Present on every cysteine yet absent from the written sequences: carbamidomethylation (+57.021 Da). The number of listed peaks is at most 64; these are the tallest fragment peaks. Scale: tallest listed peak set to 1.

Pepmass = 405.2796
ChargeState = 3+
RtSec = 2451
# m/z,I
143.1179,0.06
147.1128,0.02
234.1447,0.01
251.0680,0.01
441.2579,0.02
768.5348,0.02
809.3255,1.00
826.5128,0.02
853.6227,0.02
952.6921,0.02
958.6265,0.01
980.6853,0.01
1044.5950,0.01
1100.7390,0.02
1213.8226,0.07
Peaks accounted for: 147.1128 = y1 +K, 234.1447 = y2 +S, 958.6265 = y9, 1100.7390 = y10 +K[Methyl], 768.5348 = b7, 980.6853 = b9 +LV, 952.6921 = a9, 1213.8226 = precursor
Likeliest peptide: IK[Methyl]LGLK[Methyl]SLVSK (very low) / IK[Methyl]LGIK[Methyl]SLVSK (very low)
The sequence fits with Ile and with Leu.

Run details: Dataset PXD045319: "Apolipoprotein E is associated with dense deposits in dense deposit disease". Species sampled: Homo sapiens. Recorded for this sample: material: laser-microdissected glomeruli (FFPE kidney biopsy); clinical group: C3 glomerulonephritis. Proteins were proteolysed with trypsin.